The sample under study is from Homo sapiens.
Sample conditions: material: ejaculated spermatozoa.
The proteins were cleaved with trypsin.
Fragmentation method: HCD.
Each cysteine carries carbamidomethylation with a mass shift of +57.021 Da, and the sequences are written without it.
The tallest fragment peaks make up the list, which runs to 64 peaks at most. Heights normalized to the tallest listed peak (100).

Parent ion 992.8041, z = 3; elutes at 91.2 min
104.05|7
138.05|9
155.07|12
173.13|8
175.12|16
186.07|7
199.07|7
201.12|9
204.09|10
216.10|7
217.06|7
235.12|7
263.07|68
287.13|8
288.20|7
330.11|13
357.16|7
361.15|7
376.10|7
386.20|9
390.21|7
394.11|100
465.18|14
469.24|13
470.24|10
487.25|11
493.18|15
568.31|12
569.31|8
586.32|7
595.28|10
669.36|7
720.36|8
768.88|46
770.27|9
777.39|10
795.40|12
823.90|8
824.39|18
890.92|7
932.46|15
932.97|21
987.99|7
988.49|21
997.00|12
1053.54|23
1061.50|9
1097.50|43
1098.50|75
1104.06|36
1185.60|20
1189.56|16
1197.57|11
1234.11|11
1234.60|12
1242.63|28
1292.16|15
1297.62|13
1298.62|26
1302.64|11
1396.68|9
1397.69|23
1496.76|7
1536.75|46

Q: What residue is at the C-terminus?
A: Arginine (R).

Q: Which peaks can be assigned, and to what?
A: 175.12 (y1 +R), 595.28 (y4 +QYE), 795.40 (y6 +SI), 932.46 (y7 +H), 1061.50 (y8 +E), 1189.56 (y9 +Q), 1302.64 (y10 +L), 720.36 (y11 2+ +H), 1536.75 (y12 +P), 768.88 (y12 2+), 932.97 (y15 2+ +SLQ), 997.00 (y16 2+ +Q), 1053.54 (y17 2+ +I), 1104.06 (y18 2+ +T), 1185.60 (y19 2+ +Y), 1292.16 (y21 2+ +VN), 263.07 (b2 +M(+15.99)D), 394.11 (b3 +M), 493.18 (b4 +V), 287.13 (y2-NH3), 777.39 (y6-H2O), 823.90 (y13-H2O 2+), 824.39 (y13-NH3 2+), 987.99 (y16-H2O 2+), 988.49 (y16-NH3 2+), 199.07 (b2-CH4SO), 330.11 (b3-CH4SO), 376.10 (b3-H2O), 465.18 (a4), 173.13 (int. SL-CO), 201.12 (int. SL), 216.10 (int. QS), 235.12 (int. PH), 104.05 (imm M)

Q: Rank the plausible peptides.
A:
1. M(+15.99)DMVNYTIQSLQPHLQEHSIQYER | 95%

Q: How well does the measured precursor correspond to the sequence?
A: Calculated m/z 992.8041 implies an error of 0.0 ppm.

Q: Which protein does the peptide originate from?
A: T-complex protein 11 homolog (TCP11, Q8WWU5), residues 204 to 227.

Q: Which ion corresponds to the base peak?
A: That peak, m/z 394.11, is b3: the first 3 residues (MDM), charge 1+.

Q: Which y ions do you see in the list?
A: y1, y4, y6, y7, y8, y9, y10, y11, y12, y15, y16, y17, y18, y19 and y21.